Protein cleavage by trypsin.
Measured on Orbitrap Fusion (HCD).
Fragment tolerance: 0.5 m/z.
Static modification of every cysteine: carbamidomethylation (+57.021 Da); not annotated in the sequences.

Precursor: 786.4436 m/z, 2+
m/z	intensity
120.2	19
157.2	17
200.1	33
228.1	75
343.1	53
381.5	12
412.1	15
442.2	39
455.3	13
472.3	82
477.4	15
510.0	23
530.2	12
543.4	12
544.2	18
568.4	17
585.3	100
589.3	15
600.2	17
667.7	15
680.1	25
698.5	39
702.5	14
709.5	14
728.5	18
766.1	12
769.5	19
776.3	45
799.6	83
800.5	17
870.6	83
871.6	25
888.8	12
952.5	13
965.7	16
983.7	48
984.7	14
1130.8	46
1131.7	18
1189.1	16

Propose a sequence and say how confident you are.
1) NLDVFLATILPAER, 99%

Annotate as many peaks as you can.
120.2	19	immonium F
157.2	17	y1-H2O
200.1	33	a2
228.1	75	b2
343.1	53	b3
381.5	12	n/a
412.1	15	n/a
442.2	39	b4
455.3	13	y4-NH3
472.3	82	y4
477.4	15	n/a
510.0	23	n/a
530.2	12	n/a
543.4	12	n/a
544.2	18	n/a
568.4	17	y5-NH3
585.3	100	y5
589.3	15	b5
600.2	17	n/a
667.7	15	n/a
680.1	25	n/a
698.5	39	y6
702.5	14	b6
709.5	14	n/a
728.5	18	n/a
766.1	12	n/a
769.5	19	n/a
776.3	45	n/a
799.6	83	y7
800.5	17	y7 13C
870.6	83	y8
871.6	25	y8 13C
888.8	12	n/a
952.5	13	n/a
965.7	16	y9-H2O
983.7	48	y9
984.7	14	y9 13C
1130.8	46	y10
1131.7	18	y10 13C
1189.1	16	n/a

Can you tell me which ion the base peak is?
m/z: 585.3 | Ion: y5 | Description: the last 5 residues (LPAER), charge 1+

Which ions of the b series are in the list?
b2, b3, b4, b5 and b6.

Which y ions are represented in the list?
y4, y5, y6, y7, y8, y9 and y10.